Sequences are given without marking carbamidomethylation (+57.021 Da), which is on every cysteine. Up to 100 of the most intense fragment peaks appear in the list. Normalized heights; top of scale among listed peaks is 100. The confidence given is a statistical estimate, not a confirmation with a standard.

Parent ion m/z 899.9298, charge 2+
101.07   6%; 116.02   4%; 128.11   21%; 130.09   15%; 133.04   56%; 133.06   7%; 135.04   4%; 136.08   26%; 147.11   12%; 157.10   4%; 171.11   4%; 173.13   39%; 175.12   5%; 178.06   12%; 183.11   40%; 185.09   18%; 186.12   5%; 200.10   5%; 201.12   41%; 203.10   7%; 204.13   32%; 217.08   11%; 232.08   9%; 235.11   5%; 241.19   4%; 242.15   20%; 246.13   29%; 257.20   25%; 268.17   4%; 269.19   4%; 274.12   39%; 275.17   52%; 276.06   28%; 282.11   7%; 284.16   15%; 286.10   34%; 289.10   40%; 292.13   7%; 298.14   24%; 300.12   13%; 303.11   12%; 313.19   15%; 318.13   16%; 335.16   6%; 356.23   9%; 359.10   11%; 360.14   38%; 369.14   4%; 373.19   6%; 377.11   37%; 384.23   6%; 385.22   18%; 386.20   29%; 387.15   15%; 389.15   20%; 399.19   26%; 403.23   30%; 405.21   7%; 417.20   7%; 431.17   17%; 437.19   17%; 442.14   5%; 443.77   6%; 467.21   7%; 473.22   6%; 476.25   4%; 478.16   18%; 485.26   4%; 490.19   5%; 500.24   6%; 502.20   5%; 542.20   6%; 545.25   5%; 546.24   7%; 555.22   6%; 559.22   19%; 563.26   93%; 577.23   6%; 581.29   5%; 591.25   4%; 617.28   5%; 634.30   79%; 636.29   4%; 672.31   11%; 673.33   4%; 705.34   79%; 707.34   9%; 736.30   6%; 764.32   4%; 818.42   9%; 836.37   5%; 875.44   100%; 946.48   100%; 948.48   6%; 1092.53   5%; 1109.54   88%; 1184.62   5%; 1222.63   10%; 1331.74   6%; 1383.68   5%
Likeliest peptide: VTTDCLYAGIAACQAGK
Confidence: 0.99
Chemical formula: C75H123N21O26S2
Theoretical neutral mass: 1797.8390 Da
Precursor error: +3.4 ppm
Share of listed intensity explained: 81%
Bond coverage: 14 of 16
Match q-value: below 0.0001
From protein: Methionine aminopeptidase (map, A0AA87TFE0)
Location: 125-141
What each peak is:
101.07 Q immonium
130.09 y1-NH3
133.04 C(cam) immonium
136.08 Y immonium
147.11 y1
171.11 internal GI
173.13 a2
183.11 b2-H2O
185.09 internal TT-H2O
186.12 y2-H2O
200.10 internal QA
201.12 b2
203.10 internal TT
204.13 y2
217.08 internal TD
232.08 internal AC
235.11 internal YA
242.15 internal AGI
246.13 internal CL-CO
274.12 internal CL
275.17 y3
276.06 internal DC
284.16 b3-H2O
289.10 internal CQ
292.13 internal YAG
300.12 internal TTD-H2O
303.11 internal AAC
313.19 internal AGIA
318.13 internal TTD
359.10 internal TDC-H2O
360.14 internal ACQ
377.11 internal TDC
385.22 y4-H2O
386.20 y4-NH3
389.15 internal DCL
399.19 b4-H2O
403.23 y4
405.21 internal LYAG
417.20 b4
431.17 internal AACQ
437.19 internal CLY
478.16 internal TTDC
546.24 y5-NH3
559.22 b5-H2O
563.26 y5
577.23 b5
634.30 y6
672.31 b6-H2O
705.34 y7
818.42 y8
875.44 y9
946.48 y10
1109.54 y11
1222.63 y12

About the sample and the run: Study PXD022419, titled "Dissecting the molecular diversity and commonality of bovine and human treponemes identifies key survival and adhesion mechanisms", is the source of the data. Conditions of this sample: material: cell pellet. Proteolysis was carried out with trypsin. Mass spectrometer used: Q Exactive.